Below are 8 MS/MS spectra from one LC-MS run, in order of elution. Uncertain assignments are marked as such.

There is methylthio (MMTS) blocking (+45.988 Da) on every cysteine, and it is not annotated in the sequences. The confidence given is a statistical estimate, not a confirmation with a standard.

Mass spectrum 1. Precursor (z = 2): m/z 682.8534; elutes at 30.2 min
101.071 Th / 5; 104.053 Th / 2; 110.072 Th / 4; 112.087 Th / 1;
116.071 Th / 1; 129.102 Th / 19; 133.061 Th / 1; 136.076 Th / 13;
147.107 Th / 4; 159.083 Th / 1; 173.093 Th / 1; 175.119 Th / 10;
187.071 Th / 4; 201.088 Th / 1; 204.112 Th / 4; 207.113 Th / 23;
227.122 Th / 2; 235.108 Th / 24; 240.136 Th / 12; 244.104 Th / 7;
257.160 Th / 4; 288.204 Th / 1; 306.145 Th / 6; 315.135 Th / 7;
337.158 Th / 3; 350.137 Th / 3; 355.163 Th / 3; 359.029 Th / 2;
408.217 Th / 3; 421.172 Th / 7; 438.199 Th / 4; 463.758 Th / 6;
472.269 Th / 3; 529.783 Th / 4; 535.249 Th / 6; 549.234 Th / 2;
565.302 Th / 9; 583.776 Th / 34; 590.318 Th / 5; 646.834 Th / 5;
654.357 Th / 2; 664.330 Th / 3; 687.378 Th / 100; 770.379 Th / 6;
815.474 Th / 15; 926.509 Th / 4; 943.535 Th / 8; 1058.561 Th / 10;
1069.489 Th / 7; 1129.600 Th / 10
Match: AYADQKPGTSGLR picked at isotope +1 [99%]
Calculated mass: 1362.6892 Da
Explained intensity: 66%
Residues whose order the peaks leave open: P7-G11
Explained peaks:
- y7, 687.378
- b2, 235.108
- a2, 207.113
- y8, 815.474
- imm Y, 136.076
- y10, 1058.561
- y1, 175.119
- y11, 1129.600
- y11^2, 565.302
- y9, 943.535
- b4, 421.172
- b3, 306.145
- y9-17^2, 463.758
- imm Q, 101.071
- y12^2, 646.834
- y9-17, 926.509
- y10^2, 529.783
- internal AD, 187.071
- internal QK, 257.160
- y9^2, 472.269
- internal YAD, 350.137
- b5, 549.234
- imm R-17, 112.087
- y2, 288.204

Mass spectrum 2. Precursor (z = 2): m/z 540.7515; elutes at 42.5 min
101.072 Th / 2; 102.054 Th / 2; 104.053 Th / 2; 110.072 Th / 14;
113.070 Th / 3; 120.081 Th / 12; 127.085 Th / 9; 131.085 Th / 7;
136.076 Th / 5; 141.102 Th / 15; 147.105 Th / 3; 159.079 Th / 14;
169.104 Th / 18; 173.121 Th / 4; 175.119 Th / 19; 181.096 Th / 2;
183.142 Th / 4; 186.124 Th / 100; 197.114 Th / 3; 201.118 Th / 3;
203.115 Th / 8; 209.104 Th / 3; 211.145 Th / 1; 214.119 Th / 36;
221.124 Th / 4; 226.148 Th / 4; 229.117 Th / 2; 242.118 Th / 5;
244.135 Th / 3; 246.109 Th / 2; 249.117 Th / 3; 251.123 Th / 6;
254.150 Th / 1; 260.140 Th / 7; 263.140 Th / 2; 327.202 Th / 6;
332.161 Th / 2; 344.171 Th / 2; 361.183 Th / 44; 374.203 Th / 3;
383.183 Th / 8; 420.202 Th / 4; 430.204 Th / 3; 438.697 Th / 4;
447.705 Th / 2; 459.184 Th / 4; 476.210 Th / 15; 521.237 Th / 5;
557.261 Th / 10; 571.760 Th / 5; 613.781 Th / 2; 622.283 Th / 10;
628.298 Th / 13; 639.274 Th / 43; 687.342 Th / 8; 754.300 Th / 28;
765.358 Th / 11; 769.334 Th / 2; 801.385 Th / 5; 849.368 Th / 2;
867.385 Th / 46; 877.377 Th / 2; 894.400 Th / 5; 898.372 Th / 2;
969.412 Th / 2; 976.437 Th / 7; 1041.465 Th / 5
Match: NVIDYN[Deamidated]GER [99%]
Calculated mass: 1079.4884 Da
Explained intensity: 55%
From protein: Protein disulfide-isomerase (P4HB, P09102)
Residues whose order the peaks leave open: N1-V2, G7-E8
Explained peaks:
- a2, 186.124
- y7, 867.385
- y3, 361.183
- y5, 639.274
- b2, 214.119
- y6, 754.300
- y1, 175.119
- y4, 476.210
- b3, 327.202
- imm Y, 136.076
- y4-17, 459.184
- imm E, 102.054
- internal ID, 229.117
- y7-18, 849.368

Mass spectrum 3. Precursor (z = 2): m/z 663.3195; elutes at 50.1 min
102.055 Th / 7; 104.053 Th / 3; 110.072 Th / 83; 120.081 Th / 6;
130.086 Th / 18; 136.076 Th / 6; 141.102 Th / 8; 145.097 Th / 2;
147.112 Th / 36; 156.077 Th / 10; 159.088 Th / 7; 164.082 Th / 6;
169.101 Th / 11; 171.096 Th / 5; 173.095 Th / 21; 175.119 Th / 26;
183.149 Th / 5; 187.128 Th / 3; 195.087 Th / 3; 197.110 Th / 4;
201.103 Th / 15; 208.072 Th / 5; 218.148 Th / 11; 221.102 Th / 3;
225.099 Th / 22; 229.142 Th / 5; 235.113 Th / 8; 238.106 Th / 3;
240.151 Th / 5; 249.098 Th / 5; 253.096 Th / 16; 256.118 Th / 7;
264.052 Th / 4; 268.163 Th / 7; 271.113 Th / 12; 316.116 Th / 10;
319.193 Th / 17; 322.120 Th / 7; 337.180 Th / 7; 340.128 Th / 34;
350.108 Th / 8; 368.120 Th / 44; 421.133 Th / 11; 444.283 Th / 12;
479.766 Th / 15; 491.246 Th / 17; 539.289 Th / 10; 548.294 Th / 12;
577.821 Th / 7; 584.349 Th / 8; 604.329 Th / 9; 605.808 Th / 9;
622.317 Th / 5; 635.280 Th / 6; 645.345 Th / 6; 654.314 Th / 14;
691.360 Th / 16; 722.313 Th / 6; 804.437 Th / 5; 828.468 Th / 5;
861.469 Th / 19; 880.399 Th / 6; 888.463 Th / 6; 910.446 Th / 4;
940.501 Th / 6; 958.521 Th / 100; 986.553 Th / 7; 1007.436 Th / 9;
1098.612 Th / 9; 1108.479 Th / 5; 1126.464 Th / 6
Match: N[Deamidated]DHPGLSIGDTAK [99%]
Calculated mass: 1324.6259 Da
Explained intensity: 60%
From protein: High mobility group protein B2 (HMGB2, P26584)
Residues whose order the peaks leave open: G9-D10
Explained peaks:
- y10, 958.521
- imm H, 110.072
- b3, 368.120
- y1, 147.112
- a3, 340.128
- y9, 861.469
- y1-17, 130.086
- y5, 491.246
- y3, 319.193
- y7, 691.360
- y10^2, 479.766
- precursor-18^2, 654.314
- y11^2, 548.294
- y2, 218.148
- y11-18^2, 539.289
- b10, 1007.436
- y6, 604.329
- y12^2, 605.808
- b3-18, 350.108
- y7-18^2, 337.180
- internal PGL, 268.163
- y10-18, 940.501
- b6, 635.280
- b7, 722.313
- b11, 1108.479
- y8, 804.437

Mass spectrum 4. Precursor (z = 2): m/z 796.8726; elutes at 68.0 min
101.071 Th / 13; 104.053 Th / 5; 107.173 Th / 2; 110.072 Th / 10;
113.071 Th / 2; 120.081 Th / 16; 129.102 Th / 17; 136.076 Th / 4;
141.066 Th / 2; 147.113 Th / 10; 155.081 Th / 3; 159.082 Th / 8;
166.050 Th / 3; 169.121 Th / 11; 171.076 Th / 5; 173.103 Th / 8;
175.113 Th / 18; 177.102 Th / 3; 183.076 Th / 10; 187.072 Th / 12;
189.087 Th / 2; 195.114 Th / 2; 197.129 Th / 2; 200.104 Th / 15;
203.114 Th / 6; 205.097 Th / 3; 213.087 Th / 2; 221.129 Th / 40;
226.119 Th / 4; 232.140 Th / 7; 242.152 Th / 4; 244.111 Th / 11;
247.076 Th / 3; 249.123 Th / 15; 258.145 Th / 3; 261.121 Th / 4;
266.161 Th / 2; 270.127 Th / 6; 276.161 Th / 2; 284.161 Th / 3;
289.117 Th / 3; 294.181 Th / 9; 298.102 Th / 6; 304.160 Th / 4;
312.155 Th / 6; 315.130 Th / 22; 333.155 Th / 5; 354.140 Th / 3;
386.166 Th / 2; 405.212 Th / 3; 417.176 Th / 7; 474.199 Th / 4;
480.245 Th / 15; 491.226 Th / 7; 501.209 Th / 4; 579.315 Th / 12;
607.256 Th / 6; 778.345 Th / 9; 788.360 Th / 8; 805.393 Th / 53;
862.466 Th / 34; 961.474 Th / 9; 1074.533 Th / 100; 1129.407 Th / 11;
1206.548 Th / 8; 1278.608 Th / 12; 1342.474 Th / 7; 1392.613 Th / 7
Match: AQDANDDPSVVGEFK picked at isotope +1 [90%]
Calculated mass: 1590.7162 Da
Explained intensity: 29%
From protein: Dysferlin (DYSF, A0A8V0ZDJ2)
Residues whose order the peaks leave open: A1-Q2, N5-D7, P8-V10, G12-E13
Explained peaks:
- y8, 862.466
- b3, 315.130
- y1-18, 129.102
- imm F, 120.081
- b2, 200.104
- y4, 480.245
- imm Q, 101.071
- y5, 579.315
- y1, 147.113
- b2-17, 183.076
- y2, 294.181
- y13, 1392.613
- b3-17, 298.102
- y3-18, 405.212
- internal PSV, 284.161
- b4, 386.166

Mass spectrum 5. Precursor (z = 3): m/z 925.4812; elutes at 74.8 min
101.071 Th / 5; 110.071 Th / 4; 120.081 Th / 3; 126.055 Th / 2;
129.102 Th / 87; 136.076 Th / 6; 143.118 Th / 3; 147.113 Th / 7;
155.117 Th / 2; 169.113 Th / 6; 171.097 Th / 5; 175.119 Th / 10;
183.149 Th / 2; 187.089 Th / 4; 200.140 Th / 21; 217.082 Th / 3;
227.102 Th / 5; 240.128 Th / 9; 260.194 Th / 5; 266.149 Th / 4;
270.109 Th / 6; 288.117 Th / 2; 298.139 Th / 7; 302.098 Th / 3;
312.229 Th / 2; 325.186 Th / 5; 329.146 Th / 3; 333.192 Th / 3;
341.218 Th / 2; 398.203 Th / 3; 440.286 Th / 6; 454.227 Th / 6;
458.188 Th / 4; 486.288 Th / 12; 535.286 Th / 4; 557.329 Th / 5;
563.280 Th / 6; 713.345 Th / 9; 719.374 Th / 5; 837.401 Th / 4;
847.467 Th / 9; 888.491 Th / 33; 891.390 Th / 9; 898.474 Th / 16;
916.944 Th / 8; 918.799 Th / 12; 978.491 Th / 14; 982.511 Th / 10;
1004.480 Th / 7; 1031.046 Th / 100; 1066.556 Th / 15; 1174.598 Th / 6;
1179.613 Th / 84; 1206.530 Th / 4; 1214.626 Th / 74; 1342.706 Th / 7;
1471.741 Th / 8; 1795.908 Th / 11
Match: ESAKPEAPPAPVQEKPLLSEEEIER picked at isotope +1 [99%]
Calculated mass: 2772.4182 Da
Explained intensity: 63%
From protein: Eukaryotic translation initiation factor 4 gamma 3 (EIF4G3, A0A8V0ZAW7)
Residues whose order the peaks leave open: E1-S2, P5-E6, P11-V12, P16-L17, S19-E24
Explained peaks:
- y18^2, 1031.046
- y21^2, 1179.613
- y10, 1214.626
- internal AK, 200.140
- y15^2, 898.474
- y19^2, 1066.556
- b10, 978.491
- y15, 1795.908
- y1, 175.119
- y17^2, 982.511
- y7, 891.390
- b7, 713.345
- y12, 1471.741
- y11, 1342.706
- internal PEA, 298.139
- y8, 1004.480
- b3-18, 270.109
- b9^2, 454.227
- internal PEAPPA, 563.280
- b12, 1174.598
- internal PVQ, 325.186
- internal PE, 227.102
- imm Q, 101.071
- internal APP, 266.149
- b4-18, 398.203
- b2, 217.082
- b3, 288.117

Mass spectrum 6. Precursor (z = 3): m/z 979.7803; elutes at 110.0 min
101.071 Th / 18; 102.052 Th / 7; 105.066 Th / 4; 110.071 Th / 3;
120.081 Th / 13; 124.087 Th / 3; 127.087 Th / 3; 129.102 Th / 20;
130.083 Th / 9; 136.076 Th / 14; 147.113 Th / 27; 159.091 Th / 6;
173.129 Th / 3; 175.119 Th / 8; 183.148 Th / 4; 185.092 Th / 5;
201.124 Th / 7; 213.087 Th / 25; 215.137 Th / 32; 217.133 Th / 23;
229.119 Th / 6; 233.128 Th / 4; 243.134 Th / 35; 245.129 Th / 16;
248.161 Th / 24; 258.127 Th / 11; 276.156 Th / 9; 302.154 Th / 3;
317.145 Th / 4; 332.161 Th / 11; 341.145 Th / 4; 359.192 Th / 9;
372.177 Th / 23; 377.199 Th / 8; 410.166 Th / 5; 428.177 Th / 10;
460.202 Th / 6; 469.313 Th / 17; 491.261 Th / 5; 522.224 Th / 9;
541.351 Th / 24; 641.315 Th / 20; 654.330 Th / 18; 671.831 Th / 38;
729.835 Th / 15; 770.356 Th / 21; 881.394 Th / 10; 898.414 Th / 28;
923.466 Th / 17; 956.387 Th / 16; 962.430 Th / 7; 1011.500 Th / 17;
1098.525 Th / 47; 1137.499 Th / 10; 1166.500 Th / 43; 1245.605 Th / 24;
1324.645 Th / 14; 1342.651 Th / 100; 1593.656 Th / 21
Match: LEEMGFKDTDPDSQPFSLQETYETK picked at isotope +2 [99%]
Calculated mass: 2934.3117 Da
Explained intensity: 73%
From protein: Septin (SEPTIN8, A0A8V0YP86)
Residues whose order the peaks leave open: L1-E2, M4-D10, P11-Q14, T21-Y22
Explained peaks:
- y11, 1342.651
- y9, 1098.525
- b10, 1166.500
- y11^2, 671.831
- b2, 243.134
- a2, 215.137
- y7, 898.414
- y1, 147.113
- internal DP, 213.087
- y10, 1245.605
- y2, 248.161
- b3, 372.177
- internal PF-28, 217.133
- y6, 770.356
- y1-18, 129.102
- y5, 641.315
- imm Q, 101.071
- y8, 1011.500
- internal PF, 245.129
- imm Y, 136.076
- y11-18, 1324.645
- imm F, 120.081
- internal PFS, 332.161
- y7-17, 881.394
- internal PDSQ, 428.177
- y3-18, 359.192
- y3, 377.199
- internal SL, 201.124
- internal KDTD, 460.202
- internal DP-28, 185.092
- internal SL-28, 173.129

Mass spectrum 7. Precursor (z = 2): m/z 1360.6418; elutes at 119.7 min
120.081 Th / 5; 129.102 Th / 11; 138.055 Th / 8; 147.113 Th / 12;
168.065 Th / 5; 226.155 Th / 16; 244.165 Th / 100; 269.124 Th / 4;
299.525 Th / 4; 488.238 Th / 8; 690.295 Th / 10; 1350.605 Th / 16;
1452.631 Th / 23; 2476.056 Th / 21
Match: ERVPEAQMGQPNDFGLFLSDEDPK picked at isotope +1 [60%] / something unlisted [40%]
Explained peaks:
- y2, 244.165
- y2-18, 226.155
- y1, 147.113
- y1-18, 129.102
- y6, 690.295
- y4, 488.238
- imm F, 120.081
- b2-17, 269.124

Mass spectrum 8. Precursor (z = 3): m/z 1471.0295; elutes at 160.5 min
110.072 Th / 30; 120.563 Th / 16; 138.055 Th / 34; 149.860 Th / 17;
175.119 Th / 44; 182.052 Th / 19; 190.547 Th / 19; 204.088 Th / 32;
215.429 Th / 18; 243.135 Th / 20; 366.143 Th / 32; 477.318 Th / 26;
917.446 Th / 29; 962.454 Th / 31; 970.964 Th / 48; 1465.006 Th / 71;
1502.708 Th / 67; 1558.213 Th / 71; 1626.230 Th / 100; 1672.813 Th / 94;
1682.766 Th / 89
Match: MGEASLQDTIIHDGLTDAFYQYHMGITAENVANQWQVSR picked at isotope +1 [55%] / something unlisted [45%]
Explained peaks:
- y28^2, 1626.230
- y15, 1672.813
- y29^2, 1682.766
- precursor-17^3, 1465.006
- y13, 1502.708
- y17^2, 970.964
- y1, 175.119
- y17-17^2, 962.454
- imm H, 110.072
- y7, 917.446

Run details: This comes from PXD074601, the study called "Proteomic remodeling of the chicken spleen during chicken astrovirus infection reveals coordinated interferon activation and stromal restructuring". The biological material was derived from Gallus gallus. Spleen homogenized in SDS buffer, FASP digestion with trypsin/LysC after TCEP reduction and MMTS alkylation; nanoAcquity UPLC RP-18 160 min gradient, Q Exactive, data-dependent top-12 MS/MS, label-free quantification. Recorded for this sample: strain: specific-pathogen-free White Leghorn; material: spleen; time: 4 days post-infection. The proteins were cleaved with trypsin. The experiment used Q Exactive as its mass spectrometer.